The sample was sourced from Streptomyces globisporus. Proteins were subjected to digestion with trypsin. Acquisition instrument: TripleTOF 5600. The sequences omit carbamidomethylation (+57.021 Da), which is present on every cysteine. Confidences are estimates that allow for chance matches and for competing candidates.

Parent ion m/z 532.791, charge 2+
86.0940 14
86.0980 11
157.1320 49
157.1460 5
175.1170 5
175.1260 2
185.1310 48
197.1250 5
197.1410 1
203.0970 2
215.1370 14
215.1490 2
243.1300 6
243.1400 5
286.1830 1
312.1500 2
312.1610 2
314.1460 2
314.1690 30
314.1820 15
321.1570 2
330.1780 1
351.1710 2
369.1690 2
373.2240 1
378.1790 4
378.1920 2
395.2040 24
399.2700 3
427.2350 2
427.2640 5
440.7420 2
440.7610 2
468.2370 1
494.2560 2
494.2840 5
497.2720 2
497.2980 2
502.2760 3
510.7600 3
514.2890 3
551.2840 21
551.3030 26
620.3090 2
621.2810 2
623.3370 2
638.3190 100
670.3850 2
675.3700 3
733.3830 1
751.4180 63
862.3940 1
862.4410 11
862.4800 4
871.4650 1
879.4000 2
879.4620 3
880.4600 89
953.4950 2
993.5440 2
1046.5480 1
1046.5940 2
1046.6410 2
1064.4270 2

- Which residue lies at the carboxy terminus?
  R = arginine.

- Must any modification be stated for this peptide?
  None.

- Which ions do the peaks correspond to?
  86.10,imm. L/I
157.13,a2
175.12,y1
185.13,b2
286.18,a3
314.17,b3
321.16,y2-NH3
378.18,y3-NH3
395.20,y3
427.26,b4
494.28,y4
497.27,y9^2+
514.29,b5
551.30,y5
620.31,y6-H2O
638.32,y6
670.39,b7
751.42,y7
862.44,y8-H2O
880.46,y8
993.54,y9

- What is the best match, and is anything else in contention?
  ALEISGVGYR (99%)

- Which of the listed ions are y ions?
  y1, y3, y4, y5, y6, y7, y8 and y9.